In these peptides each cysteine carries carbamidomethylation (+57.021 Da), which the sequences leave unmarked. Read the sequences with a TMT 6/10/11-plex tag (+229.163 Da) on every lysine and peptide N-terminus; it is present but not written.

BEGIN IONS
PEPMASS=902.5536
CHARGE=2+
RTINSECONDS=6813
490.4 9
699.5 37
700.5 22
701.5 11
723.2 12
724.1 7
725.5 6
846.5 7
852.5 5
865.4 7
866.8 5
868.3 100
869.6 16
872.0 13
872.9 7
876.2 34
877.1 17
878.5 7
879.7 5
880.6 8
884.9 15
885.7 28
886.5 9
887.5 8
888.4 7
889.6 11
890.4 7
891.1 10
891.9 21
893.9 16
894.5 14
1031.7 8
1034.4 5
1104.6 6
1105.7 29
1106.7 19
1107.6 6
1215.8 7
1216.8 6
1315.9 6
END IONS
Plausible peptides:
1. FLVGTVGSDPLIK [90%]
Modifications: only the fixed ones
Theoretical neutral mass: 1803.0912 Da
Mass error: +0.8 ppm
Explained intensity: 28%
Bonds covered: 5 of 12
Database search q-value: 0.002
Taxon: Homo sapiens
Fragment assignments: 699.5 y4, 1215.8 y10, 490.4 b2, 846.5 b6, 1105.7 b9, 1315.9 b11, 885.7 b7-18, 893.9 p-18^2, 1106.7 b9+i, 1216.8 y10+i

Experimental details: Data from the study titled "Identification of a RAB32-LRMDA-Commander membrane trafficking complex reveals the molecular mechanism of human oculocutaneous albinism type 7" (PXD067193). In terms of species, the sample is from Homo sapiens. The sample: material: GFP-trap pulldown from cultured cells; treatment: GFP-trap pull-down; method: TMT 10plex, high-pH fractionated, SPS-MS3, Proteome Discoverer result file. Proteolysis was carried out with trypsin. The peptide ions were fragmented by CID. Low-resolution MS/MS; allow 0.5 m/z on fragment masses.